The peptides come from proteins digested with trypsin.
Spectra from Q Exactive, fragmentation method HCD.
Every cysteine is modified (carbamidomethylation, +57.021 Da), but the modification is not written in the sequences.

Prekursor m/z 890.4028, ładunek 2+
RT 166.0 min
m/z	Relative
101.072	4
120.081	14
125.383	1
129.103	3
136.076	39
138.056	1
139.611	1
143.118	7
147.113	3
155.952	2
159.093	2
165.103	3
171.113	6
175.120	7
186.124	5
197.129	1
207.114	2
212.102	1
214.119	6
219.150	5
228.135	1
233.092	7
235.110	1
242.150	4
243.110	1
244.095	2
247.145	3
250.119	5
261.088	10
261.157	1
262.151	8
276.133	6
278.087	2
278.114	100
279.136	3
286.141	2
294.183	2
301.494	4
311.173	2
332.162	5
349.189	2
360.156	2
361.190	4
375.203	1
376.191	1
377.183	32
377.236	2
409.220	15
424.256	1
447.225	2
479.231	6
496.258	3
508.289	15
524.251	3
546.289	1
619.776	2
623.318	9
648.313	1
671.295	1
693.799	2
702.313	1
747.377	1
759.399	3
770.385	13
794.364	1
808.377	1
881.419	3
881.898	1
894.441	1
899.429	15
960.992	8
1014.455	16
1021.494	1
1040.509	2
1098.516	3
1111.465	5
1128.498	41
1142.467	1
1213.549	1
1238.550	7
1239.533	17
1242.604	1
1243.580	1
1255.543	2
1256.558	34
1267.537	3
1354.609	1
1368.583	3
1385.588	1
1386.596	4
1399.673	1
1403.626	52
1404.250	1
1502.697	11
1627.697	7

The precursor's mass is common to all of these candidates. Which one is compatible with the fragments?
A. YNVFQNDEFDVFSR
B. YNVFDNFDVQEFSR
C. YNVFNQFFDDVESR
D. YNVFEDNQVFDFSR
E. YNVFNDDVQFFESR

It is A, YNVFQNDEFDVFSR.

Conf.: confident, 99%
Fragment ions: 278.114 = b2, 1403.626 = y11, 1128.498 = y9, 136.076 = Imm-Y, 1256.558 = y10, 377.183 = b3, 1239.533 = y10-NH3, 1014.455 = y8, 508.289 = y4, 409.220 = y3, 899.429 = y7, 120.081 = Imm-F, 770.385 = y6, 1502.697 = y12, 261.088 = b2-NH3, 623.318 = y5, 262.151 = y2, 1238.550 = y10-H2O, 175.120 = y1, 214.119 = internal NV, 276.133 = internal FQ, 250.119 = a2, 186.124 = internal NV-CO, 1111.465 = y9-NH3, 219.150 = internal VF-CO, 361.190 = internal NVF, 101.072 = Imm-Q, 1386.596 = y11-NH3, 247.145 = internal VF, 496.258 = a4, 881.419 = y7-H2O, 524.251 = b4, 619.776 = y10-H2O(2+), 693.799 = y11-NH3(2+), 360.156 = b3-NH3, 207.114 = internal FS-CO, 349.189 = a3, 702.313 = y11(2+), 243.110 = internal QN, 235.110 = internal FS, 881.898 = prec-NH3(2+), 375.203 = internal VFQ